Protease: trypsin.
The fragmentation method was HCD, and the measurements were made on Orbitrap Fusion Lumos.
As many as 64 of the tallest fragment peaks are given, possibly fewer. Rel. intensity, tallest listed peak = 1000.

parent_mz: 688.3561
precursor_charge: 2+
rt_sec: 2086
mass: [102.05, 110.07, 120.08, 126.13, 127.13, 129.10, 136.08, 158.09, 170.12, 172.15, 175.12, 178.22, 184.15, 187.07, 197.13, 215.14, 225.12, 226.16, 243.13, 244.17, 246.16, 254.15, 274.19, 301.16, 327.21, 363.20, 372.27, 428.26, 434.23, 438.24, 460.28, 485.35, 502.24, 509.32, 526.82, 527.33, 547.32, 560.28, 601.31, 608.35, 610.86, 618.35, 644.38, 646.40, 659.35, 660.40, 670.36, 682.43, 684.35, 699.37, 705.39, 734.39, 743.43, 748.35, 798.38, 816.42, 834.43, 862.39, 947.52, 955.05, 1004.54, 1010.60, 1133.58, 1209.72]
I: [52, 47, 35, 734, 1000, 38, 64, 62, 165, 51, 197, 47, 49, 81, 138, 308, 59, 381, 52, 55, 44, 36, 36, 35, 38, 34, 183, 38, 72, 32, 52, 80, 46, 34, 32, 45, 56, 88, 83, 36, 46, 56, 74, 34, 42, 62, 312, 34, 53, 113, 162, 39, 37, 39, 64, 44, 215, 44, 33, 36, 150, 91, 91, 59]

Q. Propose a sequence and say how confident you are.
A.
1. EIEGIESAIATSR (very high)

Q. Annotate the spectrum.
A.
- 102.05: a1
- 158.09: y1-NH3
- 175.12: y1
- 215.14: a2
- 225.12: b2-H2O
- 243.13: b2
- 363.20: y3
- 434.23: y4
- 547.32: y5
- 618.35: y6
- 705.39: y7
- 816.42: y8-H2O
- 834.43: y8
- 947.52: y9
- 1004.54: y10
- 1133.58: y11

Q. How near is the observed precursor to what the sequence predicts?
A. Since the calculated m/z is 688.3568, the error works out to -1.0 ppm.

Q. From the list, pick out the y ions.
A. y1, y3, y4, y5, y6, y7, y8, y9, y10 and y11.